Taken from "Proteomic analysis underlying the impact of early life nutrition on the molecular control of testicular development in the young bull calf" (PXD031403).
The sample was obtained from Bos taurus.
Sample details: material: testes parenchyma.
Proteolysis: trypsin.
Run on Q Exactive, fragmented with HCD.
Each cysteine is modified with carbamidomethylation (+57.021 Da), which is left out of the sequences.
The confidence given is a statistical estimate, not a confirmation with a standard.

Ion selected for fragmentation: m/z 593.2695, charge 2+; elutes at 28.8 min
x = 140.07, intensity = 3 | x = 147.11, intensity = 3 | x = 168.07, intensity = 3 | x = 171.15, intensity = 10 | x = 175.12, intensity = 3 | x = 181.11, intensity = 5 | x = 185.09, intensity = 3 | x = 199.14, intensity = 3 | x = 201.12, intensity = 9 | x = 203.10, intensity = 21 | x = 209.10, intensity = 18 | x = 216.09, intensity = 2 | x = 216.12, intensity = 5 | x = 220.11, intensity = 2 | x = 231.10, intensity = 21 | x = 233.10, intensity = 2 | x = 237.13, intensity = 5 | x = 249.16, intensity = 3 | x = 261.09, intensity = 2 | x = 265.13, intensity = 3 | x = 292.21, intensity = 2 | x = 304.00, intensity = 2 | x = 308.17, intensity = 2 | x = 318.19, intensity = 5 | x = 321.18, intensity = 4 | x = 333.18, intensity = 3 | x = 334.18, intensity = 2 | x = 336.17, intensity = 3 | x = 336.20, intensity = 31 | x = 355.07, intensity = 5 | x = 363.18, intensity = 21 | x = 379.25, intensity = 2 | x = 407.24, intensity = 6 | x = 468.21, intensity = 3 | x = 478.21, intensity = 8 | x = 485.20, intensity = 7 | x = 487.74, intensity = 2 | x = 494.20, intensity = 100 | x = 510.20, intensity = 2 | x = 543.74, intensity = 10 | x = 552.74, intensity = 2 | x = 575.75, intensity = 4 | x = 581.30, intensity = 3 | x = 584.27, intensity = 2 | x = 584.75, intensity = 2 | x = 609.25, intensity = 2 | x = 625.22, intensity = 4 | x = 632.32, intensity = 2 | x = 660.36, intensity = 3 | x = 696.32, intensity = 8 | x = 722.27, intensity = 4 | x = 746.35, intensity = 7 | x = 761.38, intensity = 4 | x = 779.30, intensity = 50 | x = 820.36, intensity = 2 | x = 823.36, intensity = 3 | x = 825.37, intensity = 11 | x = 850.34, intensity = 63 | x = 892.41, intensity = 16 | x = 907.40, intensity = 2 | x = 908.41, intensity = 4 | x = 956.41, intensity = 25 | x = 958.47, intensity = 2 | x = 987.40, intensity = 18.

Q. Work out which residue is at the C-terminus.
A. Arginine, written R.

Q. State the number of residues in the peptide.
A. The peptide has 11 residues.

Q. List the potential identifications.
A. VVHAGEDDMGR
Estimated probability: 0.99

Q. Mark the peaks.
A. 171.15: a2; 175.12: y1; 181.11: int HA-CO; 199.14: b2; 209.10: int HA; 237.13: int VH; 308.17: int VHA; 318.19: b3-H2O; 336.20: b3; 363.18: y3; 379.25: a4; 407.24: b4; 478.21: y4; 485.20: y9-H2O^2; 494.20: y9^2; 543.74: y10^2; 584.27: p-H2O^2; 722.27: y6; 779.30: y7; 823.36: b8; 850.34: y8; 987.40: y9

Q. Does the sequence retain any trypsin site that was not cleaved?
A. Zero missed sites.